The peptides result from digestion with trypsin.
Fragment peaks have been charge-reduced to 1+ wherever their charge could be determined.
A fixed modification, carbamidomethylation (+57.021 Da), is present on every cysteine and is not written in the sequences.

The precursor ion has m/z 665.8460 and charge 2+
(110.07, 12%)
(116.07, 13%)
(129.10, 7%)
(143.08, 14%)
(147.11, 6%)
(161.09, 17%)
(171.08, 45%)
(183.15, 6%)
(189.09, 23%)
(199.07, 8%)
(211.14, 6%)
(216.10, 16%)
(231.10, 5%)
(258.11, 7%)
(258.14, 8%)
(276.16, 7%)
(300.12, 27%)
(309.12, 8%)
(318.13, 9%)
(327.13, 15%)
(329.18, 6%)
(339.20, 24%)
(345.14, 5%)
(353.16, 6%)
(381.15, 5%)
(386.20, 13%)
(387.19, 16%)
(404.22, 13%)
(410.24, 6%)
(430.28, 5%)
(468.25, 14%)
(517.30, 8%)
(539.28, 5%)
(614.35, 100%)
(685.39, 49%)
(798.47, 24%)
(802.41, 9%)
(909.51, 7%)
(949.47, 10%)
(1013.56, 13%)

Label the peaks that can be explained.
y1 +K 147.11, y2 +E 276.16, y3 +Q 404.22, y4 +L 517.30, y5 +P 614.35, y6 +A 685.39, y7 +L 798.47, y9 +SQ 1013.56, b2 +ST 189.09, b3 +E 318.13, y1-H2O 129.10, y2-H2O 258.14, y3-H2O 386.20, y3-NH3 387.19, y8-NH3 909.51, b2-H2O 171.08, b3-H2O 300.12, a2 161.09, internal PL-CO 183.15, internal PL 211.14, internal SQ 216.10, internal TE 231.10, internal QE 258.11, internal ESQ-H2O 327.13, internal SQL 329.18, internal PLQ 339.20, internal ESQ 345.14, internal QLAP 410.24, internal PLQE 468.25

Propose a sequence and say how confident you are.
STESQLAPLQEK [0.99]

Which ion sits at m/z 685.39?
You are looking at y6 at m/z 685.39, which corresponds to the last 6 residues (APLQEK), charge 1+.

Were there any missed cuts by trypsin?
The peptide contains none.

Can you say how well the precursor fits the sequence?
The deviation from the calculated m/z of 665.8461 is -0.1 ppm.

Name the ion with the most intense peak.
Assignment for m/z 614.35: y5, i.e. the last 5 residues (PLQEK), charge 1+.